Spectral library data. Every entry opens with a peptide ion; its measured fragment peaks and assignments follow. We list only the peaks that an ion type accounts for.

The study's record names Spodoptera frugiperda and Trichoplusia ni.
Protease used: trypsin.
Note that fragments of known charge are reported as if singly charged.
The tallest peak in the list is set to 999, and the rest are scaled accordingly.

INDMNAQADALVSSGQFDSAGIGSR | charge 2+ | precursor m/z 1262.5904
158.093	39	y1-NH3
175.119	120	y1
186.087	42	int(NA)
200.103	48	int(AQ)
228.134	94	b2
230.077	73	int(ND)
246.091	42	int(MN)
247.074	37	int(DM)
262.151	53	y2
314.146	66	int(NAQ)
317.128	52	int(MNA)
319.172	327	y3
343.161	388	b3
361.118	130	int(NDM)
371.193	32	int(ADAL)
385.186	39	int(NAQA)
386.165	33	int(AQAD)
432.156	78	int(DMNA)
432.254	60	y4
475.158	80	int(NDMN)
489.278	232	y5
560.316	102	y6
571.217	104	b5-NH3
588.241	61	b5
642.254	97	b6-NH3
647.348	717	y7
659.281	112	b6
762.377	145	y8
770.315	51	b7-NH3
841.353	32	b8-NH3
909.443	139	y9
1027.418	58	b10-NH3
1037.503	36	y10
1044.446	33	b10
1094.523	248	y11
1181.556	278	y12
1250.572	77	y13-H2O
1268.587	999	y13
1349.644	36	y14-H2O
1367.655	531	y14
1480.741	282	y15
1551.778	272	y16
1648.788	39	y17-H2O
1666.802	250	y17
1737.840	268	y18
1848.876	49	y19-NH3
1865.904	89	y19
Conf.: near certain, 99%

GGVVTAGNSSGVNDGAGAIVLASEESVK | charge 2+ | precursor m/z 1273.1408
129.102	136	y1-H2O
130.087	91	y1-NH3
147.113	163	y1
173.092	72	int(TA)
183.113	66	int(VT-H2O)
186.124	86	a3
201.124	150	int(VT)
214.119	725	b3
217.082	69	int(SE)
246.181	92	y2
285.193	155	a4
313.186	223	b4
333.213	361	y3
341.216	67	int(GAIV)
344.157	106	int(TAGN)
346.125	82	int(SEE)
396.224	117	b5-H2O
414.234	201	b5
444.248	75	y4-H2O
462.257	291	y4
467.264	171	b6-H2O
542.295	78	b7
591.298	260	y5
639.305	78	b8-NH3
678.331	879	y6
743.371	68	b9
749.367	903	y7
862.452	999	y8
961.521	803	y9
1074.605	345	y10
1145.645	151	y11
1202.663	582	y12
1330.723	563	y14
1445.748	254	y15
1559.790	552	y16
1715.880	241	y18
1802.920	190	y19
1889.957	169	y20
2061.014	67	y22
2132.043	66	y23
Conf.: near certain, 99%

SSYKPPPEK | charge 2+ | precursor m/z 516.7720
129.102	999	y1-H2O
130.086	235	y1-NH3
136.076	514	Y immonium
147.077	134	a2
147.113	113	y1
175.073	56	b2
195.114	98	int(PP)
292.167	53	int(YK)
330.673	72	b6^2
373.208	120	y3
421.210	76	int(PPPE)
470.261	381	y4
567.314	874	y5
660.335	62	b6
Conf.: near certain, 98%

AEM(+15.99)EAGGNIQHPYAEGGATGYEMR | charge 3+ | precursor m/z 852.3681
110.072	219	H immonium
136.076	45	Y immonium
173.092	132	a2
175.119	92	y1
201.087	169	b2
229.094	50	int(GGN)
235.120	40	int(HP)
249.092	61	int(EM(+15.99)-CO)
259.075	146	int(EM(+15.99)-H2O)
277.085	223	int(EM(+15.99))
284.126	60	b3-CH4SO
306.159	105	y2
330.114	60	b3-H2O
348.123	170	b3
477.163	47	b4
655.287	57	y5
756.333	43	y6
769.841	42	y14^2
884.400	44	y8
941.413	205	y9
1070.458	162	y10
1141.493	137	y11
1304.558	88	y12
1401.610	999	y13
1520.658	126	y14-H2O
1538.675	65	y14
2007.897	206	y19
2078.936	170	y20
Conf.: near certain, 99%